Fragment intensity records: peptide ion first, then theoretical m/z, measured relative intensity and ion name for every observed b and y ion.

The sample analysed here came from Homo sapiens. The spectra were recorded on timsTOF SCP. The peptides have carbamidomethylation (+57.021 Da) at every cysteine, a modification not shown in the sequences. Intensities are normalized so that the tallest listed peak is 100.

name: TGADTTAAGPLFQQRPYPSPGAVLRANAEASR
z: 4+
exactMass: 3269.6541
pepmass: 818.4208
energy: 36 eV
mz: [333.188, 345.140, 446.188, 533.268, 547.236, 618.273, 656.360, 689.310, 718.348, 746.332, 806.908]
ab: [50, 73, 29, 38, 45, 20, 35, 43, 40, 15, 100]
ion: ["y3", "b4", "b5", "y5", "b6", "b7", "y13^2+", "b8", "y7", "b9", "b16^2+"]

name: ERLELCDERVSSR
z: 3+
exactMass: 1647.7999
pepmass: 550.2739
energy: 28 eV
mz: [302.680, 349.183, 367.201, 448.251, 504.730, 528.278, 561.272, 601.285, 625.793, 641.362, 682.335, 737.851, 760.386, 916.419]
ab: [19, 14, 100, 17, 7, 19, 19, 15, 19, 23, 14, 14, 20, 10]
ion: ["y5^2+", "y3", "y6^2+", "y4", "y8^2+", "b4", "y9^2+", "b9^2+", "y10^2+", "b5", "y11^2+", "b12^2+", "y12^2+", "b7"]

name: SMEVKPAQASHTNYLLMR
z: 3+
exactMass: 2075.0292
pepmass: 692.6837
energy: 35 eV
mz: [219.080, 306.159, 348.122, 419.243, 447.191, 471.739, 515.255, 524.274, 532.328, 567.790, 583.785, 603.308, 667.338, 691.330, 695.391, 702.856, 743.376, 751.383, 772.862, 809.434, 815.430, 864.964, 871.434, 910.482, 929.486, 942.471, 951.466, 1029.503, 1047.540, 1134.572, 1205.609, 1404.705]
ab: [39, 31, 100, 26, 38, 18, 37, 35, 44, 12, 15, 24, 34, 36, 20, 34, 25, 73, 22, 12, 51, 26, 9, 15, 23, 30, 25, 11, 19, 9, 15, 21]
ion: ["b2", "y2", "b3", "y3", "b4", "b9^2+", "b10^2+", "y8^2+", "y4", "y9^2+", "b11^2+", "y10^2+", "y11^2+", "b13^2+", "y5", "y12^2+", "b7", "y13^2+", "b14^2+", "y6", "y14^2+", "y15^2+", "b8", "y7", "y16^2+", "b9", "b17^2+", "b10", "y8", "y9", "y10", "y12"]

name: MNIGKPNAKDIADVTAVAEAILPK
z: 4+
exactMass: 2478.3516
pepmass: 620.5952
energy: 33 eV
mz: [244.166, 246.091, 357.250, 359.175, 416.196, 470.334, 535.277, 541.371, 544.291, 556.340, 591.819, 613.853, 627.337, 670.413, 684.851, 734.385, 741.451, 755.387, 826.424, 840.519, 905.480, 1253.667]
ab: [66, 34, 39, 42, 41, 11, 49, 23, 19, 15, 52, 47, 7, 25, 100, 65, 56, 36, 9, 34, 28, 16]
ion: ["y2", "b2", "y3", "b3", "b4", "y4", "b10^2+", "y5", "b5", "y11^2+", "b11^2+", "y12^2+", "b12^2+", "y6", "b13^2+", "b14^2+", "y7", "b7", "b8", "y8", "b18^2+", "b12"]

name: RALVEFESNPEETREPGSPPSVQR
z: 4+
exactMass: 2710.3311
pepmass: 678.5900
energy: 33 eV
mz: [341.230, 342.195, 423.229, 440.298, 569.341, 586.331, 655.844, 683.383, 716.409, 720.365, 784.887, 827.437, 833.413, 845.452, 890.435, 932.484, 1046.526]
ab: [58, 94, 72, 85, 58, 56, 82, 46, 57, 100, 59, 24, 99, 70, 53, 28, 43]
ion: ["b3", "y6^2+", "b7^2+", "b4", "b5", "y5", "y12^2+", "y6", "b6", "y13^2+", "y14^2+", "y8", "y15^2+", "b7", "y16^2+", "b8", "b9"]

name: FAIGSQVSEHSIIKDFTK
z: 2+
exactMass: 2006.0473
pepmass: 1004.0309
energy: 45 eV
mz: [248.160, 332.197, 389.218, 395.229, 476.250, 510.256, 604.309, 638.351, 703.377, 790.409, 864.519, 1304.684]
ab: [41, 72, 65, 75, 91, 77, 86, 53, 80, 58, 100, 11]
ion: ["y2", "b3", "b4", "y3", "b5", "y4", "b6", "y5", "b7", "b8", "y7", "y11"]

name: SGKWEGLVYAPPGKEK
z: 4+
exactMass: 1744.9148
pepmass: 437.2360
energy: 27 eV
mz: [328.192, 363.711, 404.250, 459.235, 461.272, 558.325, 645.299, 655.377, 726.414, 758.383]
ab: [87, 58, 45, 88, 39, 88, 100, 13, 65, 41]
ion: ["y6^2+", "y7^2+", "y3", "b4", "y4", "y5", "b6", "y6", "y7", "b7"]

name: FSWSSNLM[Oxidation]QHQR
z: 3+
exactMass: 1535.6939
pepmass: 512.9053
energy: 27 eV
mz: [235.108, 303.178, 414.711, 440.236, 471.732, 515.248, 558.764, 568.295, 651.804, 695.320, 715.330, 828.414, 942.457, 1116.521]
ab: [77, 30, 60, 28, 51, 77, 100, 33, 70, 68, 30, 23, 63, 39]
ion: ["b2", "y2", "y6^2+", "y3", "y7^2+", "y8^2+", "y9^2+", "y4", "y10^2+", "y11^2+", "y5", "y6", "y7", "y9"]

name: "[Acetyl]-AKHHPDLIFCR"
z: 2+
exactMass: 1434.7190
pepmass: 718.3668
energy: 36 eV
mz: [335.150, 379.209, 482.218, 516.268, 595.302, 708.386, 728.347, 920.466, 954.516, 1057.525]
ab: [86, 84, 44, 71, 81, 100, 66, 100, 46, 26]
ion: ["y2", "b3", "y3", "b4", "y4", "y5", "b6", "y7", "b8", "y8"]

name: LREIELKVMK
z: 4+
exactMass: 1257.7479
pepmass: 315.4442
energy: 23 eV
mz: [374.225, 377.222, 399.235, 505.317, 641.362]
ab: [100, 67, 65, 95, 56]
ion: ["y6^2+", "y3", "b3", "y4", "b5"]

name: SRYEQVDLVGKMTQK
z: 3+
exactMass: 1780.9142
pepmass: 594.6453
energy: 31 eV
mz: [244.140, 268.627, 275.171, 318.181, 332.656, 346.692, 376.219, 382.190, 396.226, 407.204, 439.704, 452.768, 496.246, 507.260, 510.281, 536.246, 545.780, 559.816, 574.291, 635.354, 638.338, 664.305, 688.366, 692.376, 703.858, 754.382, 763.373, 769.898, 791.444, 818.412, 878.400, 904.528, 991.484, 1019.555, 1090.553, 1147.574]
ab: [29, 32, 12, 38, 42, 21, 72, 23, 45, 17, 47, 32, 52, 68, 38, 91, 30, 29, 17, 8, 15, 85, 30, 93, 27, 16, 20, 15, 55, 27, 100, 31, 17, 15, 7, 25]
ion: ["b2", "b4^2+", "y2", "y5^2+", "b5^2+", "y6^2+", "y3", "b6^2+", "y7^2+", "b3", "b7^2+", "y8^2+", "b8^2+", "y4", "y9^2+", "b4", "b9^2+", "y10^2+", "b10^2+", "y5", "b11^2+", "b5", "y12^2+", "y6", "b12^2+", "b13^2+", "b6", "y13^2+", "y7", "b14^2+", "b7", "y8", "b8", "y9", "b9", "b10"]

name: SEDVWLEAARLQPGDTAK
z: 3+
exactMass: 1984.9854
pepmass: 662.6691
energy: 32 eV
mz: [218.150, 294.653, 319.198, 332.109, 431.177, 434.225, 493.275, 528.793, 564.312, 579.283, 588.299, 617.257, 628.833, 685.375, 716.357, 730.341, 778.415, 827.949, 829.441, 885.463, 949.984, 985.543, 1056.580]
ab: [47, 42, 6, 100, 46, 10, 27, 32, 32, 18, 60, 12, 92, 62, 6, 15, 33, 48, 27, 22, 37, 5, 6]
ion: ["y2", "y6^2+", "y3", "b3", "b4", "y4", "y9^2+", "y10^2+", "y11^2+", "b10^2+", "y6", "b5", "y12^2+", "y13^2+", "y7", "b6", "y14^2+", "y15^2+", "y8", "y16^2+", "y17^2+", "y9", "y10"]